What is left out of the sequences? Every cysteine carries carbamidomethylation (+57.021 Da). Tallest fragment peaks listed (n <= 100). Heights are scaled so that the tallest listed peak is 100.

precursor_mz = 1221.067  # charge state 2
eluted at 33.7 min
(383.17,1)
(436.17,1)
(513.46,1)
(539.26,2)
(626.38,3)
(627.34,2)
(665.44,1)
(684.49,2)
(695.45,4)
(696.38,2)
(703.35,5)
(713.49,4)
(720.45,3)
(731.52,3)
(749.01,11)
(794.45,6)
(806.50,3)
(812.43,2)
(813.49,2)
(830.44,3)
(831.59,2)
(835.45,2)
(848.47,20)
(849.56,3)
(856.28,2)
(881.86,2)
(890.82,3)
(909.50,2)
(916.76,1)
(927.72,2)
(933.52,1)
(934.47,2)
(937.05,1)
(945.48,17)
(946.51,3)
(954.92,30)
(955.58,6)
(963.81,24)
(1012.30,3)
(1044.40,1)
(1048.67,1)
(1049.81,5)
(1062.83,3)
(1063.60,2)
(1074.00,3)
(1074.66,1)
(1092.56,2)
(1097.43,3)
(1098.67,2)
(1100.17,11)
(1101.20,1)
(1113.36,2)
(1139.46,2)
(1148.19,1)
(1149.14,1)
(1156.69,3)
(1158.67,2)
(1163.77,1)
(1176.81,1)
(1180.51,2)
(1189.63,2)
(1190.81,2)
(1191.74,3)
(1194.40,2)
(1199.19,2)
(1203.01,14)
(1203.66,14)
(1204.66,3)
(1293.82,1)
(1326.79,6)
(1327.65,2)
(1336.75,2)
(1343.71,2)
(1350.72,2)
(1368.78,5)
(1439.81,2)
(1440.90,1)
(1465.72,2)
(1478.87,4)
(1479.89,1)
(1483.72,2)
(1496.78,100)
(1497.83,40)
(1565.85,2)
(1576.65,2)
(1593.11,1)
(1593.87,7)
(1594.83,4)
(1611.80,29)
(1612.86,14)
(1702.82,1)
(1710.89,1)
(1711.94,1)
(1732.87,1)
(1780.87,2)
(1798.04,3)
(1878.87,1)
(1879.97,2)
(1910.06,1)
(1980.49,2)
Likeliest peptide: EITGDQSVN(deam)GITYVDRETGEEK 0.99
Mods: deamidation on N9
Calculated mass: 2440.1242 Da
Matched intensity: 65%
Bond coverage: 11 of 21
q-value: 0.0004
Source protein: NADH dehydrogenase (ahpF, P42974)
Protein positions: 408-429
Order taken from the database: G4-Q6, T12-Y13, V14-D15, R16-K22
Interpreted peaks: {"y13": 1496.78, "y13 M+1": 1497.83, "y17-H2O^2+": 954.92, "y14": 1611.80, "y17^2+ or y8": 963.81, "y7": 848.47, "b9": 945.48, "y14 M+1": 1612.86, "y20^2+": 1100.17, "y13^2+": 749.01, "y11": 1326.79, "a7": 703.35, "y19^2+": 1049.81, "b7-H2O": 713.49, "y12^2+": 720.45, "y9": 1062.83, "y16": 1798.04, "b6-H2O": 626.38, "y7 M+1": 849.56, "y21^2+": 1156.69, "y14^2+": 806.50, "b7": 731.52, "y11 M+1": 1327.65}

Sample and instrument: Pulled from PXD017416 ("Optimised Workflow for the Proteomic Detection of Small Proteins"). Source organism: Bacillus subtilis subsp. subtilis str. 168. The sample: strain: 168 trp+; material: cells (intracellular proteins); extract: Lys-C digest; method: LTQ Orbitrap Elite, CID. The method of fragmentation was CID. Fragment masses are of low resolution, good to about 0.5 m/z.